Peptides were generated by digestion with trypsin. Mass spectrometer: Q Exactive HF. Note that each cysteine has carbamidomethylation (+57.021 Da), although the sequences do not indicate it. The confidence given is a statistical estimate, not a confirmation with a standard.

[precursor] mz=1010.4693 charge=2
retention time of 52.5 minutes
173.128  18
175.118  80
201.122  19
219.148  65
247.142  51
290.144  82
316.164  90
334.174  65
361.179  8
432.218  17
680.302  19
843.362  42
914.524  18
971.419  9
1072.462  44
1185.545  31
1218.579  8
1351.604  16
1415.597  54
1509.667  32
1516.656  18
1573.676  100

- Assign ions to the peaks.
  y1 +R at 175.118 | y2 +D at 290.144 | y3 +A at 361.179 | y4 +A at 432.218 | y6 +TM[Oxidation] at 680.302 | y7 +Y at 843.362 | y8 +Q at 971.419 | y9 +T at 1072.462 | y10 +L at 1185.545 | y12 +N[Deamidated]D at 1415.597 | y13 +T at 1516.656 | y14 +G at 1573.676 | b2 +FV at 247.142 | b3 +S at 334.174 | y12-CH4SO at 1351.604 | y14-CH4SO at 1509.667 | b3-H2O at 316.164 | a2 at 219.148 | int(SI-CO) at 173.128 | int(SI) at 201.122

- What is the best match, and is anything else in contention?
  FVSIGTN[Deamidated]DLTQYTM[Oxidation]AADR
Confidence in the match: high
Runners-up: none found

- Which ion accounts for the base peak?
  At m/z 1573.676: y14, corresponding to the last 14 residues (GTNDLTQYTMAADR), charge 1+.

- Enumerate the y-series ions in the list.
  y1, y2, y3, y4, y6, y7, y8, y9, y10, y12, y13 and y14.